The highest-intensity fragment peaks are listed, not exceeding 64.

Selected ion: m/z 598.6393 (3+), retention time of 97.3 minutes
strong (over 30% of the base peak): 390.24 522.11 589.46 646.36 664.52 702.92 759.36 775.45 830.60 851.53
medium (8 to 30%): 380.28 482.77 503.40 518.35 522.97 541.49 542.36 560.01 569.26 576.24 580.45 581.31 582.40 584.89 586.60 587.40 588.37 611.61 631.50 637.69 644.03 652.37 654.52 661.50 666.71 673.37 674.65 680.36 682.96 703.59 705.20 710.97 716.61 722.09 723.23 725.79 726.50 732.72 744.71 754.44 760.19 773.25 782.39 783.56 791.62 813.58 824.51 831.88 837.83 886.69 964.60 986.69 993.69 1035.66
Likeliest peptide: HNLEIDELAQQLNEK
Match probability: 99%
Competing matches: -
PTMs: none | Mass error: +0.3 ppm | Intensity explained: 45% | Bond coverage: 7 of 14 | Taxon: Staphylococcus aureus | Precursor neutral mass: 1792.896 Da | Residues whose order the peaks leave open: H1-E7, N13-E14
Labelled peaks: {"390.24": "y3", "482.77": "b8(2+)", "503.40": "y4", "518.35": "b9(2+)", "582.40": "b10(2+)", "589.46": "b5-H2O", "631.50": "y5", "646.36": "b11(2+)", "702.92": "b12(2+)", "759.36": "y6", "824.51": "b14(2+)", "830.60": "y7", "851.53": "b7", "964.60": "b8", "1035.66": "b9"}

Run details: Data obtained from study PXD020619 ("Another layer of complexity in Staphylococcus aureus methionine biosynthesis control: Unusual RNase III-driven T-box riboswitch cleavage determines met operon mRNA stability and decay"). Sample origin: Staphylococcus aureus subsp. aureus str. Newman. The peptides come from proteins digested with trypsin. Fragmentation type: CID. Fragment tolerance: 0.5 m/z.